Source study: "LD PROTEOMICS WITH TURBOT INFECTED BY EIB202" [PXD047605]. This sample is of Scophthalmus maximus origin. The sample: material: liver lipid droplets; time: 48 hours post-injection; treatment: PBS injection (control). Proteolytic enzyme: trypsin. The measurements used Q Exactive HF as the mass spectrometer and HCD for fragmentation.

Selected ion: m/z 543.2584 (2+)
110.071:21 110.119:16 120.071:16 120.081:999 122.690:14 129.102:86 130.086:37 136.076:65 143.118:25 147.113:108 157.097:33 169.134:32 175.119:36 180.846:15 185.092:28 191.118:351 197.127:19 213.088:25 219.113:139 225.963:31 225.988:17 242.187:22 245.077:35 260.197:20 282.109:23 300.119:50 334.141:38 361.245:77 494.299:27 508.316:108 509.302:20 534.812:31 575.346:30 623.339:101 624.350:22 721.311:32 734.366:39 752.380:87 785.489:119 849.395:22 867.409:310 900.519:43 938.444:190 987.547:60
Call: FADEN[Deamidated]FTLK (98%)
PTMs: deamidation on N5 | Chemical formula: C50H72N10O17 | Error: -5.0 ppm | Cleavages seen: 8 of 8 | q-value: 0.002
Marked peaks:
- imm. F, 120.081
- y1-H2O, 129.102
- y1-NH3, 130.086
- y1, 147.113
- a2, 191.118
- b2, 219.113
- y2-H2O, 242.187
- int(DE), 245.077
- y2, 260.197
- b3, 334.141
- y3, 361.245
- y4, 508.316
- y5, 623.339
- y6-H2O, 734.366
- y6, 752.380
- y7-H2O, 849.395
- y7, 867.409
- y8, 938.444